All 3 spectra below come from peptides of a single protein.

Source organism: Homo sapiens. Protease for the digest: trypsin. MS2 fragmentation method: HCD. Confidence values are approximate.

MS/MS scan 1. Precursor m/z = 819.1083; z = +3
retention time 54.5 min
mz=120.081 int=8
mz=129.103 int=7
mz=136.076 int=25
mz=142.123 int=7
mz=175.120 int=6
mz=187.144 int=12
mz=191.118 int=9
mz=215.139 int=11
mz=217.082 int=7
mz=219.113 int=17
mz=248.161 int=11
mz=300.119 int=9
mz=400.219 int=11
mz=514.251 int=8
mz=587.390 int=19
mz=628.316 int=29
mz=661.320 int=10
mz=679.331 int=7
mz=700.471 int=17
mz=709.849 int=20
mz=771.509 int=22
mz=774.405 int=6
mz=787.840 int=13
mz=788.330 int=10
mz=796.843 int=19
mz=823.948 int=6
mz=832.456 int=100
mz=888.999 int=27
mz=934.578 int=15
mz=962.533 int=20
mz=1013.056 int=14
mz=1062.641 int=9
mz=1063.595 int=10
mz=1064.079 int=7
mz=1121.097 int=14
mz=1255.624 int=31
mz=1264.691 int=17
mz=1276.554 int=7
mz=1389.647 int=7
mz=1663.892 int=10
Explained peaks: y1 = 175.120, y5 = 587.390, y6 = 700.471, y7 = 771.509, y8 = 934.578, y9 = 1062.641, y11 = 1264.691, y15 = 1663.892, y15²⁺ = 832.456, y16²⁺ = 888.999, y17²⁺ = 962.533, y18²⁺ = 1013.056, y20²⁺ = 1121.097, b2 = 215.139, b6 = 679.331, y15-NH3²⁺ = 823.948, b5-H2O = 514.251, b6-H2O = 661.320, b7-H2O = 774.405, a2 = 187.144, int TD = 217.082, int PSSK = 400.219, imm F = 120.081, imm Y = 136.076
Leading candidate: LTDTTFLPSSKSDQYAISLIVR
Confidence in the match: 99%

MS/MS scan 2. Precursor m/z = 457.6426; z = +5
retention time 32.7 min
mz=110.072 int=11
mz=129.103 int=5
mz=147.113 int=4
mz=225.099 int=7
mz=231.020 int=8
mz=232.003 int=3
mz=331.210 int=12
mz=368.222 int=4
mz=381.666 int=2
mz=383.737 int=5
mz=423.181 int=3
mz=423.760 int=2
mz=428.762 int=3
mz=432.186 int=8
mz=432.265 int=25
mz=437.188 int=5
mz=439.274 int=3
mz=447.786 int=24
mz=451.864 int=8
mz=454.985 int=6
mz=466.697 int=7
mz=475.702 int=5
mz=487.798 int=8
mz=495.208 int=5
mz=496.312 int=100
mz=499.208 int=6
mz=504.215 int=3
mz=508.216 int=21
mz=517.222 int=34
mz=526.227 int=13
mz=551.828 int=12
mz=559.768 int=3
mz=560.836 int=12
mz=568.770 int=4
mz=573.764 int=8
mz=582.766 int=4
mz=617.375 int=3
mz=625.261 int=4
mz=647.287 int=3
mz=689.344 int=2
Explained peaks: y1 = 147.113, y7²⁺ = 447.786, y8²⁺ = 496.312, y8³⁺ = 331.210, y9²⁺ = 560.836, y10²⁺ = 617.375, b2 = 225.099, b6 = 625.261, b7²⁺ = 381.666, b8²⁺ = 432.186, b9²⁺ = 475.702, b10²⁺ = 526.227, b11²⁺ = 582.766, b12²⁺ = 647.287, y1-H2O = 129.103, y7-NH3²⁺ = 439.274, y8-NH3²⁺ = 487.798, y9-H2O²⁺ = 551.828, b8-H2O²⁺ = 423.181, b9-H2O²⁺ = 466.697, b10-H2O²⁺ = 517.222, b11-H2O²⁺ = 573.764, imm H = 110.072
Leading candidate: HSSTPDHTSTLEPPRLPQRK
Confidence in the match: 99%

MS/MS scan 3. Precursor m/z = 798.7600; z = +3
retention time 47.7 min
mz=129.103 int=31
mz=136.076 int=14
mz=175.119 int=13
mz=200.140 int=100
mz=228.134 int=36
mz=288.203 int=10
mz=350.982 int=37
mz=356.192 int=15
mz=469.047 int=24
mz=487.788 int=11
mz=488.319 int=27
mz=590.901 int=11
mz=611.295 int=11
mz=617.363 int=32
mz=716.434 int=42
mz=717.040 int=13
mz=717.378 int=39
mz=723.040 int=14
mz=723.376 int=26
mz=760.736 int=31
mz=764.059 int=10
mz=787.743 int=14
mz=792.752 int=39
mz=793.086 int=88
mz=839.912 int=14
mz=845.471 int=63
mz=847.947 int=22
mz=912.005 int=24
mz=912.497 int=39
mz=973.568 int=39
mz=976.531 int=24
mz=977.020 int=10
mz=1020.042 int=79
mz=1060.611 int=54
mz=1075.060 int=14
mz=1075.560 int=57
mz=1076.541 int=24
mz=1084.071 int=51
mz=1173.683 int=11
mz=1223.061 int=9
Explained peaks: y1 = 175.119, y4 = 488.319, y5 = 617.363, y6 = 716.434, y7 = 845.471, y8 = 973.568, y9 = 1060.611, y10 = 1173.683, y14²⁺ = 847.947, y15²⁺ = 912.005, y16²⁺ = 976.531, y17²⁺ = 1020.042, y18²⁺ = 1084.071, y19³⁺ = 760.736, b2 = 228.134, b3 = 356.192, b10²⁺ = 611.295, b14²⁺ = 839.912, y18-H2O²⁺ = 1075.060, y18-NH3²⁺ = 1075.560, a2 = 200.140, precursor-H2O³⁺ = 792.752, precursor-NH3³⁺ = 793.086, imm Y = 136.076
Leading candidate: NLQSEKETYQLSKEVEILSR
Confidence in the match: 99%

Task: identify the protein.
WD repeat and coiled-coil-containing protein (WDCP, Q9H6R7).

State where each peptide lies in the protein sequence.
LTDTTFLPSSKSDQYAISLIVR (408-429), HSSTPDHTSTLEPPRLPQRK (527-546), NLQSEKETYQLSKEVEILSR (547-566).

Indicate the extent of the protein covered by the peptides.
62 of 721 residues covered (9%).